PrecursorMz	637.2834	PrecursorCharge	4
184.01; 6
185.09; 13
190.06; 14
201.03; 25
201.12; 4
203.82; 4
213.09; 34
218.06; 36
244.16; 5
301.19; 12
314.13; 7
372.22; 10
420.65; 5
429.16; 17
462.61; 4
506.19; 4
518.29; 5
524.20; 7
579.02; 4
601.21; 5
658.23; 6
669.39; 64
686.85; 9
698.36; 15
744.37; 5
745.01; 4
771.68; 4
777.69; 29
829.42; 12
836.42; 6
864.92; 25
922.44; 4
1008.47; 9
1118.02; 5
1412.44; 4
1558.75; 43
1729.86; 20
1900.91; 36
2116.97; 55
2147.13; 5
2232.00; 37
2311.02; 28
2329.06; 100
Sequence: GC[+57.0215]PDTDGDGIADKD[+57.0215]DKC[+57.0215]PTVAGPK
P(correct): 20%
Not ruled out: GC[+57.0215]PDTDGDGIADKDD[+57.0215]KC[+57.0215]PTVAGPK [20%]; GC[+57.0215]PDTDGDGIADKDDK[+57.0215]C[+57.0215]PTVAGPK [15%]; GC[+57.0215]PDTDGDGIADK[+57.0215]DDKC[+57.0215]PTVAGPK [15%]
The peaks do not settle the modification site.
Marked peaks under the best match: 244.16 -> y2 | 301.19 -> y3 | 372.22 -> y4 | 669.39 -> y7 | 829.42 -> y8 | 686.85 -> y12^2 | 744.37 -> y13^2 | 1558.75 -> y14 | 836.42 -> y15^2 | 864.92 -> y16^2 | 922.44 -> y17^2 | 1900.91 -> y18 | 1008.47 -> y19^2 | 2116.97 -> y20 | 2232.00 -> y21 | 2329.06 -> y22 | 218.06 -> b2 | 190.06 -> a2 | 185.09 -> int(PD-CO) | 201.12 -> int(TV) | 213.09 -> int(PD) | 314.13 -> int(PDT) | 429.16 -> int(PDTD) | 601.21 -> int(PDTDGD)

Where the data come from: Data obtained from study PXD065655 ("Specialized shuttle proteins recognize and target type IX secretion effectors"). The sample was taken from Flavobacterium johnsoniae. Sample conditions: strain: CJ1827 (streptomycin-resistant derivative of ATCC 17061); material: cell lysate; medium: Casitone Yeast Extract (CYE); extract: anti-GFP co-immunoprecipitation after DSSO cross-linking. Enzyme: trypsin. Instrument: Q Exactive Plus. Note that fragments of known charge are reported as if singly charged.